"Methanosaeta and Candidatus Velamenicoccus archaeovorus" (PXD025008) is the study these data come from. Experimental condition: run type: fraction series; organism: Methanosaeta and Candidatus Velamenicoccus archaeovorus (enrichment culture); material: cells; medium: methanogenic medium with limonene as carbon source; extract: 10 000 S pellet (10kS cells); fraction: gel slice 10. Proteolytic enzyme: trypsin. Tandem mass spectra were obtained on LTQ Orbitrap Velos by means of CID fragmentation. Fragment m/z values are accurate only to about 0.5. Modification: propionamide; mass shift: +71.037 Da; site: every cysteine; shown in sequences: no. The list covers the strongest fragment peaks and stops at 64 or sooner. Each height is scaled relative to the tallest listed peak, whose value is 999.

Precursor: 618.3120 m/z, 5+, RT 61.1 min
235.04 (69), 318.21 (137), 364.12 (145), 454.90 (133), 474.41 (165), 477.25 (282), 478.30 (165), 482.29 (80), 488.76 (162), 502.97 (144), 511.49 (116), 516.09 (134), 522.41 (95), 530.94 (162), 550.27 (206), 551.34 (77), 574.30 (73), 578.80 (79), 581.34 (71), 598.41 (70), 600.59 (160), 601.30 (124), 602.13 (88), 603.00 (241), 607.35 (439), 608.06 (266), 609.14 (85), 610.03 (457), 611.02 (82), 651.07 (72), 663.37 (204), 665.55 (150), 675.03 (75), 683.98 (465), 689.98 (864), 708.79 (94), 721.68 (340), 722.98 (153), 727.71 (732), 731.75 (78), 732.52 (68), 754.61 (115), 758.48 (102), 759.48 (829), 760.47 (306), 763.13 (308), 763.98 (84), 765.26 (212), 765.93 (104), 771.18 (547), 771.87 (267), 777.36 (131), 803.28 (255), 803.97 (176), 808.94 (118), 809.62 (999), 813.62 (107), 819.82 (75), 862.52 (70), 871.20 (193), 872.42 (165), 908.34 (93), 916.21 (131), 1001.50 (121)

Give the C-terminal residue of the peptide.
R = arginine.

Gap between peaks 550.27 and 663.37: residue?
The two peaks differ by 113.10; this matches leucine or isoleucine (L/I), residue mass 113.08.

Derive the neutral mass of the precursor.
Taking the proton mass 1.00728 off the m/z and then multiplying by 5 gives 3086.524 Da.

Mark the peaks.
y7++ 474.41
y8++ +L 530.94
y10++ +GT 610.03
y12++ +DE 731.75
y15+++ +AVT 578.80
y16++ +P 916.21
y18+++ +VH 689.98
y19+++ +I 727.71
y20+++ +M 771.18
b4 550.27
b5 +I 663.37
b6 +N 777.36
b7 +M 908.34
b7++ 454.90
b8++ +I 511.49
b13++ 763.13
b14++ +T 813.62
b15++ +D 871.20
y4-NH3 574.30
b4 isotope 551.34

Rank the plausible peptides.
DRDYINMIVHPAVTDEGTLIENRYPR 99%

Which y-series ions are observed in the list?
y7, y8, y10, y12, y15, y16, y18, y19 and y20.

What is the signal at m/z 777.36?
At m/z 777.36 the ion is b6, which denotes the first 6 residues (DRDYIN), charge 1+.

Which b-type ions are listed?
b4, b5, b6, b7, b8, b13, b14 and b15.